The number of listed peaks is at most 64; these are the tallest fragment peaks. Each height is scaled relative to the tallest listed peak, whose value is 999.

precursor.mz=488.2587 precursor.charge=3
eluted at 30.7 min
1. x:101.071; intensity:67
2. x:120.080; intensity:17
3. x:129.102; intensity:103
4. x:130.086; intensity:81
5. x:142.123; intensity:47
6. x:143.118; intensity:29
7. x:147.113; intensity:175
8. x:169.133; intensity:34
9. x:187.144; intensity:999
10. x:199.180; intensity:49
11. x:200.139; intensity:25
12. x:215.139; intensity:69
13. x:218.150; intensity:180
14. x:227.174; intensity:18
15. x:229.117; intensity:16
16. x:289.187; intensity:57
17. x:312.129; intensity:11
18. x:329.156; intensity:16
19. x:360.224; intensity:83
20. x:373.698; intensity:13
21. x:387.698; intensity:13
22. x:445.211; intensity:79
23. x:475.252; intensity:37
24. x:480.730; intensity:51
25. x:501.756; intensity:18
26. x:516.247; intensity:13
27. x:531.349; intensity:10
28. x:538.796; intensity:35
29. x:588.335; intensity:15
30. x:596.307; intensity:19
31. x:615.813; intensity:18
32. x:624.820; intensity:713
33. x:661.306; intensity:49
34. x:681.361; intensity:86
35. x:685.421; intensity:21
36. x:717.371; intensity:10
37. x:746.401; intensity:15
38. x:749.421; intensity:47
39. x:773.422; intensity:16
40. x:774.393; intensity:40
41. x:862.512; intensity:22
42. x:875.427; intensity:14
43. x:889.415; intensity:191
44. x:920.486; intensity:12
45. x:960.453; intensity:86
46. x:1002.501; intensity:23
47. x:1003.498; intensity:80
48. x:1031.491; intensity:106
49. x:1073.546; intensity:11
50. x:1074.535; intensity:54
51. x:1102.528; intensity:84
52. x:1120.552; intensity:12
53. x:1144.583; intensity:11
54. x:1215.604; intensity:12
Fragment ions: 147.113 y1 +K; 218.150 y2 +A; 289.187 y3 +A; 360.224 y4 +A; 475.252 y5 +D; 588.335 y6 +L; 773.422 y9 +GGA; 920.486 y10 +F; 538.796 y11 2+ +R; 596.307 y12 2+ +D; 624.820 y13 2+ +G; 681.361 y14 2+ +I; 215.139 b2 +TI; 129.102 y1-H2O; 130.086 y1-NH3; 200.139 y2-H2O; 615.813 y13-H2O 2+; 187.144 a2; 229.117 int. LD; 329.156 int. GDR; 120.080 Imm-F
Top candidate: TIGDRFGGALDAAAK
Certainty: 99%
Modified residues: none
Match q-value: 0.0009
Protein: ATP-citrate synthase (ACLY, P53396)
Species: Homo sapiens
Measured neutral mass: 1461.754 Da
Cleavage: one end was not made by the enzyme
Order not fixed by the main ion series: G7-A9

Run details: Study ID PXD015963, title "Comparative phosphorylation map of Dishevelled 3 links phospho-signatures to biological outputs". The sample originates from Homo sapiens. Sample conditions: strain: HEK293T; material: cells, anti-FLAG immunoprecipitate (DVL3 gel band); genotype: FLAG-DVL3 overexpression; treatment: CK1ε co-expression; extract: unenriched digest. Proteolytic enzyme: trypsin. Recorded with HCD fragmentation (instrument: LTQ Orbitrap Elite).